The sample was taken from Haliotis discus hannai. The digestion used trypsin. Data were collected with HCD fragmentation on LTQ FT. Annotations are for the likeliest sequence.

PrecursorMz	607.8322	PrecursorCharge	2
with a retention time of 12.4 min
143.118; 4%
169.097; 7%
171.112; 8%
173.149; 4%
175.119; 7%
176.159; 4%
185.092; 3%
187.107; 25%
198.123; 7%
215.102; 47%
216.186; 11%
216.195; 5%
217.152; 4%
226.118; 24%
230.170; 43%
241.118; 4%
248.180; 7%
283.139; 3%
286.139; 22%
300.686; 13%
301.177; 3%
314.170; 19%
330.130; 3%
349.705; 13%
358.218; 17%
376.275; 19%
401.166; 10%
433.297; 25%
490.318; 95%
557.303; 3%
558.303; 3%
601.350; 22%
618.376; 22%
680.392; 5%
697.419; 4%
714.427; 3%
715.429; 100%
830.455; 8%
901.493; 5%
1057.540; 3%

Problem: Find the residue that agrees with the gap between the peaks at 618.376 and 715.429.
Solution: The separation is 97.053, consistent with proline (P) at residue mass 97.053.

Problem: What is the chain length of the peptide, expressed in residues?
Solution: A total of 10 residues.

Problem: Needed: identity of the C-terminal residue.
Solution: That is lysine (K).

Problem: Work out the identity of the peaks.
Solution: 143.12 (internal VA-CO), 171.11 (internal VA), 187.11 (a2), 198.12 (internal PQ-CO), 215.10 (b2), 226.12 (internal PQ), 230.17 (whole tag), 283.14 (internal PQG), 286.14 (internal DVA), 314.17 (b3), 349.71 (y5-NH3++), 358.22 (y5++), 376.28 (y1), 401.17 (internal DVAD), 433.30 (y2), 490.32 (y3), 601.35 (y4-NH3), 618.38 (y4), 715.43 (y5), 830.46 (y6), 901.49 (y7)

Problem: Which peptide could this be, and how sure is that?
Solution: VDVADPQGGK[TMT6plex] (prob. 0.99)

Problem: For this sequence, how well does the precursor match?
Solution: The mass error is -0.6 ppm, as the calculated m/z is 607.8326.

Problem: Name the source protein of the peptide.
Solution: Allograft inflammatory factor (Q0MUS3), residues 6 to 15.